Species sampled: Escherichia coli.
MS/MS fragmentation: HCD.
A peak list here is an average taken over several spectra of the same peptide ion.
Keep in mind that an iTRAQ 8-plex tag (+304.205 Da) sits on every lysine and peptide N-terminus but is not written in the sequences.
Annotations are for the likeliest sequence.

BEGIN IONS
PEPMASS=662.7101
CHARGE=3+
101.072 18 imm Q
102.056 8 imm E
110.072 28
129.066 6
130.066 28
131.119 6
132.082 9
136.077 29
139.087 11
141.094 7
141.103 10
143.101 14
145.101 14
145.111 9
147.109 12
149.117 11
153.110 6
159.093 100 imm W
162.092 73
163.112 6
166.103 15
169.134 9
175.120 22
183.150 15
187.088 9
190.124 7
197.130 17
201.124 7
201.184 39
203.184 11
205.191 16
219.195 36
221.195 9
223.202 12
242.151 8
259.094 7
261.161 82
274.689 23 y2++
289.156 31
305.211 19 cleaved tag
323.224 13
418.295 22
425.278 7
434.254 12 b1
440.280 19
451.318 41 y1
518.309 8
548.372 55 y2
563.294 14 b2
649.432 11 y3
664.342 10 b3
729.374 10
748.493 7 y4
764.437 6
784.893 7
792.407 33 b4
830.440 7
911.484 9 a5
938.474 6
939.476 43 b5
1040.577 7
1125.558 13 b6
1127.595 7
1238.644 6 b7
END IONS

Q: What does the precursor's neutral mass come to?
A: Neutral mass = 3 × (m/z − 1.00728) = 1985.108 Da.

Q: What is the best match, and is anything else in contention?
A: EETQFWLVTPK (confident)

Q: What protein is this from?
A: Lipophilic envelope-spanning tunnel protein B (letB, P76272), residues 104 to 114.

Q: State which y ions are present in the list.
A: y1, y2, y3 and y4.

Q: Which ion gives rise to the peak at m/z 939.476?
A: Ion: b5. m/z: 939.476. Corresponds to the first 5 residues (EETQF), charge 1+.